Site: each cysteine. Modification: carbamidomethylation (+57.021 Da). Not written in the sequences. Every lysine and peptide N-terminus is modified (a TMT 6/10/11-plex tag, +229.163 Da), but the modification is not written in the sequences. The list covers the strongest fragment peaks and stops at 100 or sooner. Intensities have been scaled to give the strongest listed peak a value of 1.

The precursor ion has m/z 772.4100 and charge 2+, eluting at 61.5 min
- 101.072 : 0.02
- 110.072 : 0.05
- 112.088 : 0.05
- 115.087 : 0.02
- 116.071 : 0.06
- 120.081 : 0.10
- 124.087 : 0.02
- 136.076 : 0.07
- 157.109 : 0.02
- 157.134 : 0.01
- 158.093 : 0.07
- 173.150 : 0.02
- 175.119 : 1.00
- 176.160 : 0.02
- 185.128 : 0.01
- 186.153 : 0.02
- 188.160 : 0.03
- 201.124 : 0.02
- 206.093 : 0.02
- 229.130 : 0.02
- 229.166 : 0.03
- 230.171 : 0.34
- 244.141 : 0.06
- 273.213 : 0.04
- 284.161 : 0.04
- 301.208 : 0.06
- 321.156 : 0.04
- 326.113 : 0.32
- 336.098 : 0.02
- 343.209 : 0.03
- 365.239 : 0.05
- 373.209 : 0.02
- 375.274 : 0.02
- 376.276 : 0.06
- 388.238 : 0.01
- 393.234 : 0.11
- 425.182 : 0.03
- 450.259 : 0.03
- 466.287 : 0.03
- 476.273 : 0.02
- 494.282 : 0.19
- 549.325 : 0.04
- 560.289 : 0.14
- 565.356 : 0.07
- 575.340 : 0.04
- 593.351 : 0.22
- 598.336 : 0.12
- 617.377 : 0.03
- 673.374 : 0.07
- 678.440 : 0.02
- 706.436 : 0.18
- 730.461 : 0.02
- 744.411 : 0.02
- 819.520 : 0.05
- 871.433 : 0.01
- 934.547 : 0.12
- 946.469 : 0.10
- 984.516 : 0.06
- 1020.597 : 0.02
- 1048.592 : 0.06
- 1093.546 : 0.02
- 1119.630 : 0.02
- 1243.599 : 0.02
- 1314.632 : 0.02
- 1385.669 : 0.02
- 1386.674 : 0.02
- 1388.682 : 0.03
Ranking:
1. ASGDIASDFLYR: 90%
Molecular formula: C66[13C]4H107N16[15N]O22
Calculated mass: 1542.7881 Da
Precursor error: +11.2 ppm
Bonds covered: 8 of 11
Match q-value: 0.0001
Neutral mass: 1542.805 Da
Peak assignments: {"y1": 175.119, "y4": 598.336, "y7": 871.433, "y8": 984.516, "y11": 1243.599, "b1": 301.208, "b2": 388.238, "b4": 560.289, "b5": 673.374, "b6": 744.411, "b8": 946.469, "b9": 1093.546, "y1-H2O": 157.109, "y1-NH3": 158.093, "y2-NH3": 321.156, "a1": 273.213, "internal IA-CO": 157.134, "internal IA": 185.128, "Imm-R-NH3": 112.088, "Imm-F": 120.081, "Imm-Y": 136.076, "cleaved tag": 230.171}

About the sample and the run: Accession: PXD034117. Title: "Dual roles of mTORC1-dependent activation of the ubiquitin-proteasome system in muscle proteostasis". Derived from Mus musculus. Sample conditions: material: skeletal muscle. Enzyme used for proteolysis: trypsin. These spectra were measured on Q Exactive HF.